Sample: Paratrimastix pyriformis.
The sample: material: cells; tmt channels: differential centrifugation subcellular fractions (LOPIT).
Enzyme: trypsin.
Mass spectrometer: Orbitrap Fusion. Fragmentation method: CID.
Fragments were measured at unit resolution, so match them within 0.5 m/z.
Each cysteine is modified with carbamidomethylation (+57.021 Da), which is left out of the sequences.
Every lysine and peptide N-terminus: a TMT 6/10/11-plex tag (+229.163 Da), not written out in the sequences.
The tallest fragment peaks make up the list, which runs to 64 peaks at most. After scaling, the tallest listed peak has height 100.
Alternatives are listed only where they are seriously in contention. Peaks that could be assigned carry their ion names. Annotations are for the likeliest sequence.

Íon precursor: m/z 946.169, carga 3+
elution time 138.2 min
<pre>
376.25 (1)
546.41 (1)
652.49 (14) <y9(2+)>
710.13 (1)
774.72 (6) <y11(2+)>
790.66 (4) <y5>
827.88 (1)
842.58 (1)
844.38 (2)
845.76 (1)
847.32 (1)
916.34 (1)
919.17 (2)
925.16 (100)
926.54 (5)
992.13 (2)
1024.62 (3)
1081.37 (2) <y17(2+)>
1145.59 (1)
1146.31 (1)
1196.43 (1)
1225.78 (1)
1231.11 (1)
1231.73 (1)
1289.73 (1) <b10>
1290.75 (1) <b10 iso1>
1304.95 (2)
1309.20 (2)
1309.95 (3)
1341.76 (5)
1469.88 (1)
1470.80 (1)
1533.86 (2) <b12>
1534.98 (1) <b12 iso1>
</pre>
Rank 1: M(ox)AVEAVQSLDEDLREDMIGIK [90%]
Molecular formula: C115[13C]8H208N28[15N]2O41S2
Bond coverage: 4 of 20
Protein's organism: Paratrimastix pyriformis
Measured neutral mass: 2835.485 Da
Residues whose order the peaks leave open: M1-E4, A5-D10, E11-D12, L13-D16, M17-K21